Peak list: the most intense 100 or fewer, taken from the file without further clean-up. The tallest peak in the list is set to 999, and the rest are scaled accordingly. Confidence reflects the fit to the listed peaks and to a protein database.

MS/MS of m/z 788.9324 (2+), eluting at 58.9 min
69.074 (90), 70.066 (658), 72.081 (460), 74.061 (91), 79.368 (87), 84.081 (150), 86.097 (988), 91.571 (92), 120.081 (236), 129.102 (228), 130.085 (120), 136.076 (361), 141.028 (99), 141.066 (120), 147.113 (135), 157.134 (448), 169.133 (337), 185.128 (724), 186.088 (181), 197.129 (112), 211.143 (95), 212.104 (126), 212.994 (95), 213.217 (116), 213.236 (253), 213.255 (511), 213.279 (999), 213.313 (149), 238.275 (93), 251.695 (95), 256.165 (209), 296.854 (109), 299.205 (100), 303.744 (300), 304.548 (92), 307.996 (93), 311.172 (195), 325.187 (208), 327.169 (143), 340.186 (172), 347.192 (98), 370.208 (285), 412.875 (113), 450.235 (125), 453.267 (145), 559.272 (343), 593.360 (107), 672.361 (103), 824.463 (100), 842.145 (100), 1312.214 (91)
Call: ALANPVPEILPDEAK, 99%
Chemical formula: C71H117N17O23 | Calculated monoisotopic mass: 1575.8508 Da | Mass error: -0.4 ppm | Explained intensity: 55% | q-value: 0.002 | Termini: one end was not made by the enzyme | Order not fixed by the main ion series: A1-L2, P5-I9, P11-D12, E13-A14
Annotated peaks: 86.097 -> L/I immonium | 185.128 -> b2 | 70.066 -> P immonium | 72.081 -> V immonium | 157.134 -> a2 | 559.272 -> y5 | 169.133 -> internal PV-28 | 370.208 -> b4 | 129.102 -> y1-18 | 256.165 -> b3 | 311.172 -> internal NPV | 186.088 -> internal AN | 340.186 -> internal PEI | 84.081 -> K-17 immonium | 147.113 -> y1 | 212.104 -> internal NP | 450.235 -> b5-17 | 130.085 -> y1-17 | 197.129 -> internal PV | 672.361 -> y6 | 347.192 -> y3 | 211.143 -> internal LP

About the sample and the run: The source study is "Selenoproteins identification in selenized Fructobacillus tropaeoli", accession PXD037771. Organism(s): Fructobacillus tropaeoli. Sample details: strain: CRL 2034; material: cell-free extract; medium: MRSf; time: 24 h growth; extract: size-exclusion chromatography selenium peak fraction, trypsin digest. The peptides come from proteins digested with trypsin. Fragmentation by HCD; spectra measured on Q Exactive HF.